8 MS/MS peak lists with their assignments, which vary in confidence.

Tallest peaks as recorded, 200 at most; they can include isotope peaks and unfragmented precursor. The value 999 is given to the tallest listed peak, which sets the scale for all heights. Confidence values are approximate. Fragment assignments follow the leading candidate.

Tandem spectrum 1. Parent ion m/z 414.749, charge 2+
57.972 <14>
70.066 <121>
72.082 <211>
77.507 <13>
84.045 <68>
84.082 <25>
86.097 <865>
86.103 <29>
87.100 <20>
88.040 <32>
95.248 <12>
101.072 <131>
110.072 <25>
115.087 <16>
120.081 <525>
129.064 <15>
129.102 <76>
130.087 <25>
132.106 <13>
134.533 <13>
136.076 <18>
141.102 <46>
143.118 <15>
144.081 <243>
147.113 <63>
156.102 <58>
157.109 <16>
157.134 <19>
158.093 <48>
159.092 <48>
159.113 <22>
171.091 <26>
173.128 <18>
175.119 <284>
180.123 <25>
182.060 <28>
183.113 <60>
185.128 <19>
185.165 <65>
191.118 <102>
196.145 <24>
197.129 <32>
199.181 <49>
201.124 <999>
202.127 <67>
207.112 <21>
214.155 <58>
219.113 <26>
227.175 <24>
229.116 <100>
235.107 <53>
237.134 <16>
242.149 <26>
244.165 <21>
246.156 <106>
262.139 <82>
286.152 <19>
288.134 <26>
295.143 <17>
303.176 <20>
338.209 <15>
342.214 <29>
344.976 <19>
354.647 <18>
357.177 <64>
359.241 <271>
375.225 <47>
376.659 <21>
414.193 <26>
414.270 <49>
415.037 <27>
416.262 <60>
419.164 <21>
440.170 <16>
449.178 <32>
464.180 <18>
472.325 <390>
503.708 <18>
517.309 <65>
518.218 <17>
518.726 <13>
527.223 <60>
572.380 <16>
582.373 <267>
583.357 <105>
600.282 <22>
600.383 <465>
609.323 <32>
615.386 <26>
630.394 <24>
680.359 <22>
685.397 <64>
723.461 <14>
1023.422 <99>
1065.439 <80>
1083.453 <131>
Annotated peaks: 175.119: y1, 246.156: y2, 359.241: y3, 472.325: y4, 600.383: y5, 229.116: b2, 357.177: b3, 157.109: y1-H2O, 158.093: y1-NH3, 342.214: y3-NH3, 583.357: y5-NH3, 88.040: a1, 201.124: a2, 157.134: int LA-CO, 185.128: int LA, 199.181: int IL-CO, 214.155: int IQ-CO, 227.175: int IL, 242.149: int IQ, 84.045: Q-NH3 immonium, 86.097: L/I immonium, 101.072: Q immonium, 87.100: L/I immonium isotope, 202.127: a2 isotope
What it could be: {"DIQILAR": "probable"}
PTMs: none
Chemical formula: C36H65N11O11
Theoretical neutral mass: 827.4865 Da
Explained intensity: 54%
Neutral mass: 827.483 Da

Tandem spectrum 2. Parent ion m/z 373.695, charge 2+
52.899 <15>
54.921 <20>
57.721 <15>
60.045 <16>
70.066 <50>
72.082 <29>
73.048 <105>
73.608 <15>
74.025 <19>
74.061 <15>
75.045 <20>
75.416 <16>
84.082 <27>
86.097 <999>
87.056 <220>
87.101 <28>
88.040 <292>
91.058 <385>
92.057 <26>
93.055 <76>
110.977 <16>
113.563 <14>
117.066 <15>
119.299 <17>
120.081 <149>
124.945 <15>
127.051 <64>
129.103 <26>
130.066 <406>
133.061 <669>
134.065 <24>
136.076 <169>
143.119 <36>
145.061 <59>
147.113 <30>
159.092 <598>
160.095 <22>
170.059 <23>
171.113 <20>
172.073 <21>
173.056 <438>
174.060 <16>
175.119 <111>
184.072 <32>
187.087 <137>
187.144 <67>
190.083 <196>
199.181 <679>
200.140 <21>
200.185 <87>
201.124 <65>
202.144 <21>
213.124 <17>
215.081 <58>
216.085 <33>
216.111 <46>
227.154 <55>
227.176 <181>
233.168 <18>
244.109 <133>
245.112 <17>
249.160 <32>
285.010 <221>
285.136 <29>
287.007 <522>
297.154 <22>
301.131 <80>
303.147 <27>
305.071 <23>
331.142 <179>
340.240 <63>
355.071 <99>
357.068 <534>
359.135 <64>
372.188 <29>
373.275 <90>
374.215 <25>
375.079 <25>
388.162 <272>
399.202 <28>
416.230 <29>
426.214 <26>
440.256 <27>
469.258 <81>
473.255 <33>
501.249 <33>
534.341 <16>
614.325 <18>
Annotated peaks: nothing assigned
What it could be: unassigned
Neutral mass: 745.375 Da

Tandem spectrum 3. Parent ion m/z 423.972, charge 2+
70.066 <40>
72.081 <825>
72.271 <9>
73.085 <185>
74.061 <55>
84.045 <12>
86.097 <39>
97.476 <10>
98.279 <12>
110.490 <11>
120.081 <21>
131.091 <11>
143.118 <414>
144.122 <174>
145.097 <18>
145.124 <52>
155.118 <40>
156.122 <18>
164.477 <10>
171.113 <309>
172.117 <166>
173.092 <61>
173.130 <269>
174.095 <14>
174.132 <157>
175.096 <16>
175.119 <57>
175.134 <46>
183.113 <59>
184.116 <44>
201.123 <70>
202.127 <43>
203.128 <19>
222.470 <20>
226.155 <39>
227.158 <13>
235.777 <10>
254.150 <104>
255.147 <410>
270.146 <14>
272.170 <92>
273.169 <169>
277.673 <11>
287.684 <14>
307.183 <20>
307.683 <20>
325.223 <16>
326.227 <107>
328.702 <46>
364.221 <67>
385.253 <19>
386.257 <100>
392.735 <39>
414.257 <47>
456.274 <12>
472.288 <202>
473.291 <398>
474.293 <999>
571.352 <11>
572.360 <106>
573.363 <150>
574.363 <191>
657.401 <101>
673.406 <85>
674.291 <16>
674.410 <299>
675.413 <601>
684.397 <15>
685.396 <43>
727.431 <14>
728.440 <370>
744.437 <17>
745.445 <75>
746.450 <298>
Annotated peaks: nothing assigned
What it could be: no peptide assigned
Neutral mass: 845.929 Da

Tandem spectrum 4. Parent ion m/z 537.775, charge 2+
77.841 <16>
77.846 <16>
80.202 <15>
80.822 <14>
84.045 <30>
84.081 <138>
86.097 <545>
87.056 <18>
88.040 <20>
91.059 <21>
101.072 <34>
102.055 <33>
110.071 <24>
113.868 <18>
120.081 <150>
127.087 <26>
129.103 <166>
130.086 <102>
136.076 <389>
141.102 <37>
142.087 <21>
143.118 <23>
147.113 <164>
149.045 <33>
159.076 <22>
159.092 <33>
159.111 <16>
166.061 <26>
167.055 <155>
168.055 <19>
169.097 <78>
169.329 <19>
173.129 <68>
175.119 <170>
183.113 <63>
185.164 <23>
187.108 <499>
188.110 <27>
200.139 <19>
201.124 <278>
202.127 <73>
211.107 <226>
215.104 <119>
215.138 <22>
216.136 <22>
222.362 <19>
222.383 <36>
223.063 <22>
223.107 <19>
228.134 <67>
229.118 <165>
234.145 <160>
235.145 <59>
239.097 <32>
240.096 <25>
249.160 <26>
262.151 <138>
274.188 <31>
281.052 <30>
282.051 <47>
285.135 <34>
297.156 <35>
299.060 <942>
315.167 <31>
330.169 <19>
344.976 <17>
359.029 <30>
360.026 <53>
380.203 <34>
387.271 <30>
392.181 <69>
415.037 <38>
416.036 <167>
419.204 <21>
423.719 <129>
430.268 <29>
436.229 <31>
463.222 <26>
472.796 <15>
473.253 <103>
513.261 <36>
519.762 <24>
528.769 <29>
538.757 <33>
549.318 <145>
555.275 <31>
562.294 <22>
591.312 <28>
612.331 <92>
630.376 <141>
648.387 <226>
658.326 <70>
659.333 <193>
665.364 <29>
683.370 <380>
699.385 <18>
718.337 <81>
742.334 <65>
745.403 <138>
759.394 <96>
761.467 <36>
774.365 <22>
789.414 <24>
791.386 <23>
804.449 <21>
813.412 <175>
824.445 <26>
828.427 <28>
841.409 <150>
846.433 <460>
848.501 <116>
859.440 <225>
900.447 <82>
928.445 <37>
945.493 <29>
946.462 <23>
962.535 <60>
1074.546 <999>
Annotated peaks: nothing assigned
What it could be: no confident match
Neutral mass: 1073.535 Da

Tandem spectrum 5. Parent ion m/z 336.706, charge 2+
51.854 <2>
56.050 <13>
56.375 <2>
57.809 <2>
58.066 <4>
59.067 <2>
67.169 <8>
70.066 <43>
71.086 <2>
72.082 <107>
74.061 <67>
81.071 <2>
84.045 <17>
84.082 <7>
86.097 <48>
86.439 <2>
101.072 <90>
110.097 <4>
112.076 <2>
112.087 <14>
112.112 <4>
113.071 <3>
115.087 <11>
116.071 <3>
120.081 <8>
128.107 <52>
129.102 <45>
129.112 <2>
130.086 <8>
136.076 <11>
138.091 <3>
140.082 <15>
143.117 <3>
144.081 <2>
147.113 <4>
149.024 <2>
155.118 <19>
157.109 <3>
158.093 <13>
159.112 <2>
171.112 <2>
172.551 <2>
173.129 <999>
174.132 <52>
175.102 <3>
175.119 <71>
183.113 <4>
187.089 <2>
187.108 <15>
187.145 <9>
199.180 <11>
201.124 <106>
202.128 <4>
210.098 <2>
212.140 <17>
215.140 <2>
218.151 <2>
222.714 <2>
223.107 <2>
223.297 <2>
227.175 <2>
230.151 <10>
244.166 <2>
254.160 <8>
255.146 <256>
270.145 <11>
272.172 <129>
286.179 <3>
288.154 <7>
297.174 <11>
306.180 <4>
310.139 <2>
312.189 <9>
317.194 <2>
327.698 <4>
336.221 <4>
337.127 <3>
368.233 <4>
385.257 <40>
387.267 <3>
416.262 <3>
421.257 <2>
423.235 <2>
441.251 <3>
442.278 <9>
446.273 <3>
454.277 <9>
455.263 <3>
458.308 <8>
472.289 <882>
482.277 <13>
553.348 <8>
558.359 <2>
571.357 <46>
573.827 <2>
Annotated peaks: nothing assigned
What it could be: none found
Neutral mass: 671.397 Da

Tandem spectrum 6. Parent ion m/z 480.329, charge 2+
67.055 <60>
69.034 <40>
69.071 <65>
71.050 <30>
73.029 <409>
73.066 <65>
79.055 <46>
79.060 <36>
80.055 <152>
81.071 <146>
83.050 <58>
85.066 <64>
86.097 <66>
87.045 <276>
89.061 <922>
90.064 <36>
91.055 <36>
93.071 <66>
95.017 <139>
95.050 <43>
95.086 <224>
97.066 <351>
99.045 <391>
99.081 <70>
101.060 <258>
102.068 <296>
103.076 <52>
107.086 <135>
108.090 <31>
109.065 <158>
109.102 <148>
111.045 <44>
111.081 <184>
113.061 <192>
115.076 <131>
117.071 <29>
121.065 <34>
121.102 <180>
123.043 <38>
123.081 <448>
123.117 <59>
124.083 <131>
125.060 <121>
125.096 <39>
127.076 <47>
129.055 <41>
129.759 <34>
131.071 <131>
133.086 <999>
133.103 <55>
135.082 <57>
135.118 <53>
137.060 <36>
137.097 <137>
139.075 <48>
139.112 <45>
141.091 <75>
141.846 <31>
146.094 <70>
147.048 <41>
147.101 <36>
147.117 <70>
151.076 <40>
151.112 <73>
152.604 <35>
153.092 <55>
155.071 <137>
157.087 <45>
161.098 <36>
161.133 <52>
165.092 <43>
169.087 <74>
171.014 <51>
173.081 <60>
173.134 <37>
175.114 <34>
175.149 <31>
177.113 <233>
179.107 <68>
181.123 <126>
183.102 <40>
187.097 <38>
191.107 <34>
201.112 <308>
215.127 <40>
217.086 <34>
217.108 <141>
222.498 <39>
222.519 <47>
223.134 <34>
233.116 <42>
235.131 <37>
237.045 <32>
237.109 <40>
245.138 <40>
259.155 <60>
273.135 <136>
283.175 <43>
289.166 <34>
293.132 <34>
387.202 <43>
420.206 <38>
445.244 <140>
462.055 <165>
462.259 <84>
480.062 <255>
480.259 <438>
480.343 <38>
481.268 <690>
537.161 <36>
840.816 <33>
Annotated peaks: nothing assigned
What it could be: no reliable match
Neutral mass: 958.643 Da

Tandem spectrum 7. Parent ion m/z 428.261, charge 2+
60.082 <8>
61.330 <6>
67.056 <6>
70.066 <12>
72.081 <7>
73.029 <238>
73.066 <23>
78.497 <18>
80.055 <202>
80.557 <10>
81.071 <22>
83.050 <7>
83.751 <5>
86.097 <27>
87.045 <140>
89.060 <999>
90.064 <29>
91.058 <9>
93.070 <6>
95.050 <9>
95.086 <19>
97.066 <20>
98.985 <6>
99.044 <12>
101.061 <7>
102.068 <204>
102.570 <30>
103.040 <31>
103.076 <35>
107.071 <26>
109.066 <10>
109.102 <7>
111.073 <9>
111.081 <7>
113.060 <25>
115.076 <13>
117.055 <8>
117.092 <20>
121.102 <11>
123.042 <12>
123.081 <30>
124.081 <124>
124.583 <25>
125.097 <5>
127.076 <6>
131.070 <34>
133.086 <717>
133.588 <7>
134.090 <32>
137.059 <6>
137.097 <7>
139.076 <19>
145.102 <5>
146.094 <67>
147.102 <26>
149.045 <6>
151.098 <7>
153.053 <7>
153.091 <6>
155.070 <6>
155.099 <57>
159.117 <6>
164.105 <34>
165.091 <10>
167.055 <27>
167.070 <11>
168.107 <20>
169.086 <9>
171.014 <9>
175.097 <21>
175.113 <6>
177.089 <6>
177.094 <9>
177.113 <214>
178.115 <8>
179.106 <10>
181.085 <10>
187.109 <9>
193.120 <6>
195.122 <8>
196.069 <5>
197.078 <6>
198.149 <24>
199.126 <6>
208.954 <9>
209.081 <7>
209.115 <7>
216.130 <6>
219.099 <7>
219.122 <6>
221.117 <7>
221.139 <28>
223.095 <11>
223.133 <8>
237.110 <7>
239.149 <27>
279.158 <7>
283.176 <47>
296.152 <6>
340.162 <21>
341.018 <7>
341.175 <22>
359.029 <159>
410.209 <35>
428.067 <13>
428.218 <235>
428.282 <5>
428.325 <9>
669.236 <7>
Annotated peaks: nothing assigned
What it could be: unknown
Neutral mass: 854.507 Da

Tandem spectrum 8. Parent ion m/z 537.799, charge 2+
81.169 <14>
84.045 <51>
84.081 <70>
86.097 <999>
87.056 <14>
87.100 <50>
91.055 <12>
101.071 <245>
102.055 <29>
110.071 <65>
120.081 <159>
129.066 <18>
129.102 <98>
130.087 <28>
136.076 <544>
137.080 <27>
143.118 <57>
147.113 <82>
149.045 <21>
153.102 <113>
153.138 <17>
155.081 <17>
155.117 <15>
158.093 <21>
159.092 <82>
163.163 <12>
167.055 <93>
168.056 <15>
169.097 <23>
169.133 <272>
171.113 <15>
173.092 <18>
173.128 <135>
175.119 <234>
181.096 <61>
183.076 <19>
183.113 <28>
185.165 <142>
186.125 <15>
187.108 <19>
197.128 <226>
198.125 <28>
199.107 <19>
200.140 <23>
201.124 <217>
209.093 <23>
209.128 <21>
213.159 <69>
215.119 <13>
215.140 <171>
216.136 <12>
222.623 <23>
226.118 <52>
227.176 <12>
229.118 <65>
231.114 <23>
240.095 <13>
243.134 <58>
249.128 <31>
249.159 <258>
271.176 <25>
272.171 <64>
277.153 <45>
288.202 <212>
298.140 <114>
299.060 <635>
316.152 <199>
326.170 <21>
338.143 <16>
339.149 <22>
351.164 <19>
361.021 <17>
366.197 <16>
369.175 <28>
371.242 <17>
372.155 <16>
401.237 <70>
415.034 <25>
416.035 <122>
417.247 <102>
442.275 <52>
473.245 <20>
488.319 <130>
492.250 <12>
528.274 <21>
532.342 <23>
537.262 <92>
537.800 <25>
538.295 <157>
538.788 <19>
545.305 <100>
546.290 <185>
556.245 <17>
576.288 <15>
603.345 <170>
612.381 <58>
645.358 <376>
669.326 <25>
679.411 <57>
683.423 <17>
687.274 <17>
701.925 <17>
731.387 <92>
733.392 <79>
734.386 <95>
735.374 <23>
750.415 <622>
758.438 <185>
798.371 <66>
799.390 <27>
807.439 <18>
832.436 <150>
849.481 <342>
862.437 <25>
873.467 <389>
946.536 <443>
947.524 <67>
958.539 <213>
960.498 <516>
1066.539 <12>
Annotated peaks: nothing assigned
What it could be: unassigned
Neutral mass: 1073.583 Da

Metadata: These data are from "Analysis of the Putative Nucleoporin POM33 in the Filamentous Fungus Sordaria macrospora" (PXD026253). Organism(s): Sordaria macrospora. The study asks which proteins interact with the putative nucleoporin POM33 in Sordaria macrospora, and whether it anchors the STRIPAK complex. TagRFP-T pulldowns from a POM33-TagRFP-T complemented deletion strain were compared with a free TagRFP-T control strain, with three biological replicates in two independent experiments, followed by label-free quantification. Mycelium grown 3 d in liquid BMM; anti-TagRFP-T immunoprecipitation on Protein G Dynabeads; SDS-PAGE, lanes cut into 4 pieces, tryptic in-gel digestion, C18 StageTips; nanoLC C18 94 min gradient, Q Exactive HF, top10 HCD DDA; MaxQuant LFQ. Proteins were subjected to digestion with trypsin. For these measurements the instrument was Q Exactive HF. Charge deconvolution was applied to those fragments whose charge was readable.